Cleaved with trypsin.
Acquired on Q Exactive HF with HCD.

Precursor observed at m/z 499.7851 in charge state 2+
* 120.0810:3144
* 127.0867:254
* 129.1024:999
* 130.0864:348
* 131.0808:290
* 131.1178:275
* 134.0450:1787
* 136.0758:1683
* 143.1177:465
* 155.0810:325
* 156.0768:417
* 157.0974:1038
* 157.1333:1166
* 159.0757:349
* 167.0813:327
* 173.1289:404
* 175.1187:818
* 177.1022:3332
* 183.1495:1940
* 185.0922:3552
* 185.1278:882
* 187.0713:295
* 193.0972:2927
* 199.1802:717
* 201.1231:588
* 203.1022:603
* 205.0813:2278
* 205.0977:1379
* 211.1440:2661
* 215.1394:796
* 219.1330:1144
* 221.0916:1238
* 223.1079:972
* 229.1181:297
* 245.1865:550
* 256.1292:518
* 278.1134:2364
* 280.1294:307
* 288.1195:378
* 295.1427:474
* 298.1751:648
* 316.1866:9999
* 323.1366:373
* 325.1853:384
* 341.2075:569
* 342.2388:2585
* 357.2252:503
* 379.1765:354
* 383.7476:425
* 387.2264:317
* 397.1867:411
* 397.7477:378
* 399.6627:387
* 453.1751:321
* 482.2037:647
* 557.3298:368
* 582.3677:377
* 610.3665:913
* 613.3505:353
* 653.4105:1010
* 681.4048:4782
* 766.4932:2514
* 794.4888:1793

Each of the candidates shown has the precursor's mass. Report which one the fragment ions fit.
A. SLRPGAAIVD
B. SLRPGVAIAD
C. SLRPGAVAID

Candidate B. The b and y ions that match come to 3 for A, 9 for B and 5 for C.

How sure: 99%
Peak identities: y1 = 134.0450 | a2 = 173.1289 | y2-H2O = 187.0713 | b2 = 201.1231 | y2 = 205.0813 | b7^2 = 341.2075 | b3 = 357.2252 | b8^2 = 397.7477 | b6 = 610.3665 | a7 = 653.4105 | b7 = 681.4048 | a8 = 766.4932 | b8 = 794.4888